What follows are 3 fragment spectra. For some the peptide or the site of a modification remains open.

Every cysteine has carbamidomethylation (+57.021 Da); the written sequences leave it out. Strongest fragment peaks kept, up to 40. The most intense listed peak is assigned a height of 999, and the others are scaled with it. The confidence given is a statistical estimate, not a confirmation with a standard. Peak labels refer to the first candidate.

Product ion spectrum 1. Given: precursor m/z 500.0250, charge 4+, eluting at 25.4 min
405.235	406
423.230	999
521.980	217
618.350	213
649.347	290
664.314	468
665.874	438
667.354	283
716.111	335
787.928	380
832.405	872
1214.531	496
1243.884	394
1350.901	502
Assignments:
664.314  y6
832.405  y8
665.874  y12²⁺
787.928  y14²⁺
423.230  b4
667.354  b6
649.347  b6-H2O
Peptide candidates:
1. HATIPFKLEKPASTESP[Oxidation]K, probability 35%
Measured neutral mass: 1996.071 Da

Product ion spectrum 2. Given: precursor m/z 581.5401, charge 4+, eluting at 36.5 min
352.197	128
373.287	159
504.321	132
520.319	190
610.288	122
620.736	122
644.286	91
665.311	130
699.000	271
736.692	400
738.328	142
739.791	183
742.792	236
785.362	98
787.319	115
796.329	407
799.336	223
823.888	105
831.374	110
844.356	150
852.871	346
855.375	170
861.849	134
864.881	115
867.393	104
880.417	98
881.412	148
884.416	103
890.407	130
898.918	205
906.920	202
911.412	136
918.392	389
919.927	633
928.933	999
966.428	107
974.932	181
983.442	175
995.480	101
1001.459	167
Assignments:
373.287  y3
520.319  y4
1001.459  y8
881.412  y15²⁺
983.442  y8-H2O
Peptide candidates:
1. IITHPNFNGNTLDNDIM[Oxidation]LIK with an aluminium ion in place of three protons (+23.958 Da) (unlocalised), probability 40%
Measured neutral mass: 2322.131 Da

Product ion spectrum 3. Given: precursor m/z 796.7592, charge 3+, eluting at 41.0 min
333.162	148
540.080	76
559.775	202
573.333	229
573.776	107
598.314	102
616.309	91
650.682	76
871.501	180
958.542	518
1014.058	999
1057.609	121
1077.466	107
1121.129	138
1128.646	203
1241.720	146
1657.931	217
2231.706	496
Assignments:
573.333  y5
871.501  y8
958.542  y9
1057.609  y10
1128.646  y11
1241.720  y12
1014.058  y20²⁺
573.776  b12²⁺
Peptide candidates:
1. M[Oxidation]GGVGGGMLRDVLAVSANLPTLSR selected as M+1, probability 90%
Theoretical neutral mass: 2386.2461 Da
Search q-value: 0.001
Measured neutral mass: 2387.256 Da (M+1 peak)

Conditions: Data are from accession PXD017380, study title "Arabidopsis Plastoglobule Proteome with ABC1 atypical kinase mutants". Sample origin: Arabidopsis thaliana. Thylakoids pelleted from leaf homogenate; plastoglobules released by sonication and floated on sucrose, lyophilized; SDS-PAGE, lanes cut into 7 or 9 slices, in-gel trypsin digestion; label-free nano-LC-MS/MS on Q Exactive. Proteins were proteolysed with trypsin. Acquisition was done on Q Exactive.